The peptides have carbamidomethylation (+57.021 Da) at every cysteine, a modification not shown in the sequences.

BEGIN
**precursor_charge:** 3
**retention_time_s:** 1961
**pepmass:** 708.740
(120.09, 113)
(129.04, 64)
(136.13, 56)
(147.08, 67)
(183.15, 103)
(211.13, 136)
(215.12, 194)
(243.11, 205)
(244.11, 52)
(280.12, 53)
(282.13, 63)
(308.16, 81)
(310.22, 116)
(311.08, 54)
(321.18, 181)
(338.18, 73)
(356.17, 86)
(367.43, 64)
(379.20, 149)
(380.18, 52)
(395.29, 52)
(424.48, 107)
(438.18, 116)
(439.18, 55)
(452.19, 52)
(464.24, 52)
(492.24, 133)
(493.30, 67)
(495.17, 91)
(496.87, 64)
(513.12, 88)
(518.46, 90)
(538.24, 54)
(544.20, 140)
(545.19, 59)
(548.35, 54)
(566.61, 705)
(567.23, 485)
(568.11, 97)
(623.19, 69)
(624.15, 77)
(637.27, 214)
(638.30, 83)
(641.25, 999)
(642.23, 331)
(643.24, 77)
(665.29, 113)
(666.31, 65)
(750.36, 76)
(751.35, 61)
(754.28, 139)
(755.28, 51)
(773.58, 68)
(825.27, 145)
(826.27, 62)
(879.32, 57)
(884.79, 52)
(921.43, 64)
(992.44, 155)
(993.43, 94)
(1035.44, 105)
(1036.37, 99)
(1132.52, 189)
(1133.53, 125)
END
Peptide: EILPLVQQAPPLALPPANDK - 99%
Chemical formula: C98H162N24O28
Bond coverage: 10 of 19
Taxon: Drosophila melanogaster
Measured neutral mass: 2123.198 Da
Peak labels:
129.04 → y1-H2O
147.08 → y1
243.11 → b2
321.18 → y6^2
338.18 → b3-H2O
356.17 → b3
518.46 → y10^2
538.24 → a5
544.20 → y5
566.61 → y11^2
623.19 → y6-H2O
624.15 → y6-NH3
637.27 → a6
641.25 → y6
642.23 → y6 13C
665.29 → b6
754.28 → y7
755.28 → y7 13C
825.27 → y8
826.27 → y8 13C
992.44 → b9
993.43 → b9 13C
1035.44 → y10
1132.52 → y11
1133.53 → y11 13C

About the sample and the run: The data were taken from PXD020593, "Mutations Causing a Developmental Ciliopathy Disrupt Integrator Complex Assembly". The study's record names Drosophila melanogaster and Homo sapiens. Protease used: trypsin. Measured on Orbitrap Fusion. MS2 resolution: low (0.5 m/z tolerance).